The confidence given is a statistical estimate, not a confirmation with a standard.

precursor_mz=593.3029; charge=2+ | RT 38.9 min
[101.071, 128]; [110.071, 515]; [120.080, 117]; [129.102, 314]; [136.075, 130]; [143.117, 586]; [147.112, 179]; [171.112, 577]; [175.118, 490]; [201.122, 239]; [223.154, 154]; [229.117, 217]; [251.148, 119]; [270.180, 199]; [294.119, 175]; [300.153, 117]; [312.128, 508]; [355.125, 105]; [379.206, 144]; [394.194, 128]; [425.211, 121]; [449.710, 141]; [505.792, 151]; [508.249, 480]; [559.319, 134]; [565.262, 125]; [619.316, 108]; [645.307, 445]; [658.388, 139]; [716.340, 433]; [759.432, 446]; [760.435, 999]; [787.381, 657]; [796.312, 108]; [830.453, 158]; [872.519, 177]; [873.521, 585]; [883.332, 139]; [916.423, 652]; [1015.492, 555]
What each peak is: 175.118 [y1 +R]; 379.206 [y3 +FG]; 508.249 [y4 +E]; 645.307 [y5 +H]; 716.340 [y6 +A]; 787.381 [y7 +A]; 394.194 [y7++]; 916.423 [y8 +E]; 1015.492 [y9 +V]; 171.112 [b2 +AV]; 270.180 [b3 +V]; 449.710 [y8-H2O++]; 143.117 [a2]; 201.122 [int VE-CO]; 229.117 [int VE]; 300.153 [int VEA]; 110.071 [immonium H]; 120.080 [immonium F]
Match: AVVEAAHEFGR, almost certain, 99%
Modified residues: none
Formula: C52H80N16O16
Share of listed intensity explained: 56%
Bond coverage: 8 of 10
From protein: NAD(P) transhydrogenase subunit alpha (VC_A0563, Q9KM26)
Position in protein: 141-151
Protein's organism: Vibrio cholerae

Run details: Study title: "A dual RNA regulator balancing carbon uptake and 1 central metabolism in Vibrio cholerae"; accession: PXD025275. Sample species: Vibrio cholerae O1 biovar El Tor str. N16961. Co-immunoprecipitation proteomics to identify proteins binding the small protein VcdP in Vibrio cholerae. Wild-type cells carrying an empty vector control or a SPA-tagged VcdP over-expression plasmid were pulled down with anti-FLAG antibody, in three replicates each. The sample: material: cell lysate immunoprecipitate; genotype: wild type with SPA-tagged vcdP over-expression plasmid; treatment: anti-FLAG pull-down; medium: LB; time: mid-log phase. Proteins were digested with trypsin. Note that the data were acquired on Q Exactive Plus with HCD fragmentation.